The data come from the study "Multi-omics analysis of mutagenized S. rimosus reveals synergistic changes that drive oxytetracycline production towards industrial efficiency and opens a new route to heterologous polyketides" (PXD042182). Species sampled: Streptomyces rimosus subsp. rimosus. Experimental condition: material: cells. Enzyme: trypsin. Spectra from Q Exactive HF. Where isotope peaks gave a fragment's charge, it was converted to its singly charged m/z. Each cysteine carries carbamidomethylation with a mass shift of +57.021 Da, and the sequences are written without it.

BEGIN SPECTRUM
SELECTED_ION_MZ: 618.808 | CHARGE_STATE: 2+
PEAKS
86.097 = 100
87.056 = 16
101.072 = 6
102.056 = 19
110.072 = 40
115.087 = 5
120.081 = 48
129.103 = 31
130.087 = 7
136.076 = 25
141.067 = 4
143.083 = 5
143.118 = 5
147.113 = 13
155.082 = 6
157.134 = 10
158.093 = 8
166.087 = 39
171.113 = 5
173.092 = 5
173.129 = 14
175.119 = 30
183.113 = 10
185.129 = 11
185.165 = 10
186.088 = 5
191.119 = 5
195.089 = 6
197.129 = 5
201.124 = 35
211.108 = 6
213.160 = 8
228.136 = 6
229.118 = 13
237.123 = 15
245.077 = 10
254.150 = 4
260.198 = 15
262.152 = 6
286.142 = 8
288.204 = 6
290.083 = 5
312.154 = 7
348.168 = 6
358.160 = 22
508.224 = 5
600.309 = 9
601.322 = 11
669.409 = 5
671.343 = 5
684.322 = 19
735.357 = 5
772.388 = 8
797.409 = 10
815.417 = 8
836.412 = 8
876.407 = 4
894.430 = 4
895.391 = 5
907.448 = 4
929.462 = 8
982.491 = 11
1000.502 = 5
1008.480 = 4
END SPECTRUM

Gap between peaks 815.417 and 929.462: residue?
The spacing of 114.045 matches asparagine (N), whose residue mass is 114.043.

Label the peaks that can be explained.
86.097 imm(L/I) | 87.056 imm(N) | 102.056 a1 | 115.087 internal AA-28 | 120.081 imm(F) | 143.083 internal AA | 158.093 internal NA-28 | 166.087 y1 | 186.088 internal NA | 201.124 a2 | 211.108 b2-18 | 228.136 internal IN | 229.118 b2 | 237.123 y2 | 245.077 internal DE | 312.154 b3-18 | 358.160 internal DEI | 684.322 b6-18 | 797.409 b7-18 | 815.417 b7 | 907.448 y8 | 929.462 b8 | 982.491 b9-18 | 1000.502 b9

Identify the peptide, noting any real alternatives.
EVTKDEINAAF
ID confidence: near certain, 99%
Not ruled out: -

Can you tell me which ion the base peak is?
The peak at m/z 86.097 belongs to imm(L/I), i.e. the immonium ion of leucine or isoleucine.

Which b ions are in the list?
b2, b7, b8 and b9.

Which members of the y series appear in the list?
y1, y2 and y8.